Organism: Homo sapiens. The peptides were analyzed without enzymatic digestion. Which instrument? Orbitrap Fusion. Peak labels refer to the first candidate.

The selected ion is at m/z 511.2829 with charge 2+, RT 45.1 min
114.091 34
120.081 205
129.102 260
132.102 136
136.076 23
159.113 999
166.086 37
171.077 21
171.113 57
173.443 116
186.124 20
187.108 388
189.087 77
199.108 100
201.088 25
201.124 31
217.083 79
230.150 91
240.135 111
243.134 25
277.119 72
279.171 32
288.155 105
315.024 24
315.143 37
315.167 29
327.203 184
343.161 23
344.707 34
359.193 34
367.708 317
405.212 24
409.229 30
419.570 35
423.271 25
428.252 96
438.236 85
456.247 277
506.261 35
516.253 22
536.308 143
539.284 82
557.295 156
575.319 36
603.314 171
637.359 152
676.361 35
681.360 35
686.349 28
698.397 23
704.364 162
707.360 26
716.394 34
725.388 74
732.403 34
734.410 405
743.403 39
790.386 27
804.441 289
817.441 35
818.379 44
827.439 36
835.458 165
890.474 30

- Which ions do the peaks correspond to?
  132.10	y1
279.17	y2
536.31	y4
637.36	y5
734.41	y6
367.71	y6(2+)
835.46	y7
187.11	b2
288.16	b3
743.40	b7
114.09	y1-H2O
716.39	y6-H2O
359.19	y6-NH3(2+)
817.44	y7-H2O
409.23	y7-H2O(2+)
725.39	b7-H2O
159.11	a2
171.11	internal TP-CO
199.11	internal TP
201.12	internal VT
230.15	internal TK
277.12	internal EF
327.20	internal PTK
405.21	internal KEF
428.25	internal TPTK
456.25	internal PTKE
506.26	internal TKEF
603.31	internal PTKEF
120.08	imm F

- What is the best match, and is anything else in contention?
  SVTPTKEFL 99%